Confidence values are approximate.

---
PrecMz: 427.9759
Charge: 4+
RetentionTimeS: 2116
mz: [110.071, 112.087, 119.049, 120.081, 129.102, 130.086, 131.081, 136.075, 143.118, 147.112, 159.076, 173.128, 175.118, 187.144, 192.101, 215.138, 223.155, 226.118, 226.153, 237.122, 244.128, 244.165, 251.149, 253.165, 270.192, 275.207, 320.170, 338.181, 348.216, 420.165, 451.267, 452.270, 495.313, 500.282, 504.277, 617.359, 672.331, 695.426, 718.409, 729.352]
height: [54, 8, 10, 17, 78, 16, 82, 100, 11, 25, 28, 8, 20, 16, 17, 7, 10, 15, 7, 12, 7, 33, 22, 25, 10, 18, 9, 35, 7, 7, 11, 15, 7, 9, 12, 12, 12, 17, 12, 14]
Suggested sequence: LRTEGDGVYTLNDKK (prob. 0.99)
Modifications: none
Molecular formula: C73H121N21O26
Explained intensity: 43%
Cleavages seen: 9 of 14
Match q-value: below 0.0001
Order taken from the database: L1-R2, T3-E4, G5-D6, V8-Y9, N12-D13
Peak labels: immonium R-NH3 (112.087), y(1)-H2O (129.102), y(1)-NH3 (130.086), immonium Y (136.075), y(1) (147.112), y(4)-NH3++ (244.128), b(2)-NH3 (253.165), b(2) (270.192), y(2) (275.207), b(4) (500.282), y(4) (504.277), y(5) (617.359), b(6) (672.331), y(6) (718.409), b(7) (729.352)

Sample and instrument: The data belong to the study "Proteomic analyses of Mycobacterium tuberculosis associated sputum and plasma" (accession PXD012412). Organisms in this study: Mycobacterium tuberculosis and Homo sapiens. Conditions of this sample: extract: FASP tryptic digest. Digestion was done with trypsin. These are HCD spectra acquired on Q Exactive.